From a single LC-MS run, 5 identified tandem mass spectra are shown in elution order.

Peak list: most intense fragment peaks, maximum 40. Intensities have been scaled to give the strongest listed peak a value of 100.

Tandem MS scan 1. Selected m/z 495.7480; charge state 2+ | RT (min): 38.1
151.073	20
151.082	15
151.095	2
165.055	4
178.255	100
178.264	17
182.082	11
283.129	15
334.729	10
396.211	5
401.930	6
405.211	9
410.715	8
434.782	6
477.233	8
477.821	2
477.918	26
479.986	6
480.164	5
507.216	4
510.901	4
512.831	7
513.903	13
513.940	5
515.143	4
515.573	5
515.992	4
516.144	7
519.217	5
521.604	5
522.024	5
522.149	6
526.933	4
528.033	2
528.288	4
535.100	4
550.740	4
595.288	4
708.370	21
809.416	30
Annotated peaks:
- y1, 182.082
- y2, 283.129
- y3, 396.211
- b8²⁺, 405.211
- b6, 595.288
- b7, 708.370
- b8, 809.416
Potential peptides:
  AHVSAEITY: 0.90
Modifications: none | Calculated mass: 989.4818 Da | Cleavages seen: 3 of 8 | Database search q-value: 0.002

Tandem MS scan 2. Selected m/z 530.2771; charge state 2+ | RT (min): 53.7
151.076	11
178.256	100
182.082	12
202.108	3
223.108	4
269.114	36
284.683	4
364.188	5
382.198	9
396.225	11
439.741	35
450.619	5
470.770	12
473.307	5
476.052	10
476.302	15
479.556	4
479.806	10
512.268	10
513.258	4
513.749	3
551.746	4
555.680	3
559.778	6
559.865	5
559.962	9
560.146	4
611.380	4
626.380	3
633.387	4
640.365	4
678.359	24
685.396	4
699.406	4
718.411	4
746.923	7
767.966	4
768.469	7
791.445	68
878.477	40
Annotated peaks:
- y1, 182.082
- y2, 269.114
- y3-H2O, 364.188
- y3, 382.198
- b7²⁺, 396.225
- b8²⁺, 439.741
- b6, 678.359
- b7, 791.445
- b8, 878.477
Potential peptides:
  HIAENILSY: 0.90
Modifications: none | Calculated mass: 1058.5397 Da | Cleavages seen: 3 of 8 | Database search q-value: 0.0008

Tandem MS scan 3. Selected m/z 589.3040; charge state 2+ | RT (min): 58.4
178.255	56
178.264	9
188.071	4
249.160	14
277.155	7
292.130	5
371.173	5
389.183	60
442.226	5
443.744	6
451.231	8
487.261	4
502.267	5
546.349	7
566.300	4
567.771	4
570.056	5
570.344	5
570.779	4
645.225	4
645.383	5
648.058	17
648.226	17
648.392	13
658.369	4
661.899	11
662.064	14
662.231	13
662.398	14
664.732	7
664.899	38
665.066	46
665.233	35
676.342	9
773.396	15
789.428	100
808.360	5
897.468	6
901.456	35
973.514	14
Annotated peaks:
- a2, 249.160
- b2, 277.155
- y2, 292.130
- y3-H2O, 371.173
- y3, 389.183
- y7-H2O²⁺, 442.226
- b7²⁺, 443.744
- y7²⁺, 451.231
- b8²⁺, 487.261
- y4, 502.267
- y5, 658.369
- b5, 676.342
- y6, 773.396
- b6, 789.428
- y7, 901.456
- b8, 973.514
Potential peptides:
  YIQDRIPSW: 0.99
Modifications: none | Calculated mass: 1176.5928 Da | Cleavages seen: 7 of 8 | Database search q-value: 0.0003

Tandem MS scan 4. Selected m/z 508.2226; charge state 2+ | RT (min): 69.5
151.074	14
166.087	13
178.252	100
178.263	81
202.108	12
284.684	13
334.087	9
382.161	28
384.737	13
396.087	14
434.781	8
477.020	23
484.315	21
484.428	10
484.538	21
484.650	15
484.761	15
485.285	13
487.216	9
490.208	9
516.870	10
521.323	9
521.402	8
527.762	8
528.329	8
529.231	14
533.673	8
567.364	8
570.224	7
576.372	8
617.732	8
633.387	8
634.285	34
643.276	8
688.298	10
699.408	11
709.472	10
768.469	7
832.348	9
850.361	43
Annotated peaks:
- y1, 166.087
- y3, 382.161
- b5, 487.216
- y4, 529.231
- b6, 634.285
- y5, 643.276
- b8-H2O, 832.348
- b8, 850.361
Potential peptides:
  DASVNFSEF: 0.99
Modifications: none | Calculated mass: 1014.4294 Da | Cleavages seen: 4 of 8 | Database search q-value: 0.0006

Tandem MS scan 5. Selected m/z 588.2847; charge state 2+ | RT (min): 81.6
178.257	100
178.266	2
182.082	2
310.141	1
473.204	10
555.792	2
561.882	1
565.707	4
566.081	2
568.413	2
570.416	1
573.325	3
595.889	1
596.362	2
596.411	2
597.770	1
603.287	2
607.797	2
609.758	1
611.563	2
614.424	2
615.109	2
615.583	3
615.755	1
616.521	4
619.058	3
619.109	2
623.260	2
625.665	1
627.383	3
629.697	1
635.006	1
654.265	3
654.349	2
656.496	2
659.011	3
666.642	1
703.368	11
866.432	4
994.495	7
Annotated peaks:
- y1, 182.082
- y2, 310.141
- y3, 473.204
- b6, 703.368
- b7, 866.432
- b8, 994.495
Potential peptides:
  EVVDFLYQY: 0.90
Modifications: none | Calculated mass: 1174.5546 Da | Cleavages seen: 3 of 8 | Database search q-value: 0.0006

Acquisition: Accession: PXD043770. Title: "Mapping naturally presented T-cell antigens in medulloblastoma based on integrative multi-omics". Organism(s): Homo sapiens. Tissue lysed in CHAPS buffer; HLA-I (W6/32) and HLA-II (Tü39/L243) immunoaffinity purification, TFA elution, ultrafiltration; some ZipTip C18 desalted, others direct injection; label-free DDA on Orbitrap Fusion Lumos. Sample details: material: brain tumor tissue; clinical group: medulloblastoma; extract: HLA class I immunoprecipitation (W6/32). The peptides under study were measured in the absence of a protease digestion step. Fragmentation was carried out by CID, with Orbitrap Fusion Lumos as the instrument.